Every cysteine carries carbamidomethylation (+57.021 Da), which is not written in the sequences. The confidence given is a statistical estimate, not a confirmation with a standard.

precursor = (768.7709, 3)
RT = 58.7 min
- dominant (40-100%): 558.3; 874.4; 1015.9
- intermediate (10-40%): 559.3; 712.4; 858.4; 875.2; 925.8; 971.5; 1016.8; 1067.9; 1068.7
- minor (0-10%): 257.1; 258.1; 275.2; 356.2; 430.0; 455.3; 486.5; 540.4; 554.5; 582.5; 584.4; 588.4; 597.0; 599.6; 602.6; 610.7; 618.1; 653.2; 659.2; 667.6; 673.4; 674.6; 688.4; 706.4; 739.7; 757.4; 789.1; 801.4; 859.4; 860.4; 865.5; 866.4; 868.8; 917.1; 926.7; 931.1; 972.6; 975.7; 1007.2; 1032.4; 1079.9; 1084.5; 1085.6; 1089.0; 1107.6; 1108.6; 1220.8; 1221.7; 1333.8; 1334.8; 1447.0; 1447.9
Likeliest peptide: AVANVNGPIRDLLLGKDPADQK [near certain]
Monoisotopic mass: 2303.2597 Da; Error: +13.5 ppm; Intensity explained: 67%; Bonds covered: 11 of 21
Peak identities:
275.2	y2 +QK
558.3	y5 +PAD
673.4	y6 +D
801.4	y7 +K
858.4	y8 +G
971.5	y9 +L
599.6	y11(2+) +LL
925.8	y17(2+)
1067.9	y20(2+) +ANV
712.4	y20(3+)
356.2	b4
455.3	b5 +V
1107.6	b11
1220.8	b12 +L
1333.8	b13 +L
667.6	b13(2+)
1447.0	b14 +L
874.4	b17(2+) +GKD
1015.9	b20(2+) +PAD
258.1	y2-NH3
540.4	y5-H2O
559.3	y5+i
859.4	y8+i
972.6	y9+i
1108.6	b11+i
1221.7	b12+i
1334.8	b13+i
1447.9	b14+i

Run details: Sample conditions: organism: Azotobacter chroococcum; strain: NCIMB 8003; material: cells. Protease: trypsin. MS instrument: Orbitrap Fusion | fragmentation: CID. Low-resolution MS/MS; allow 0.5 m/z on fragment masses.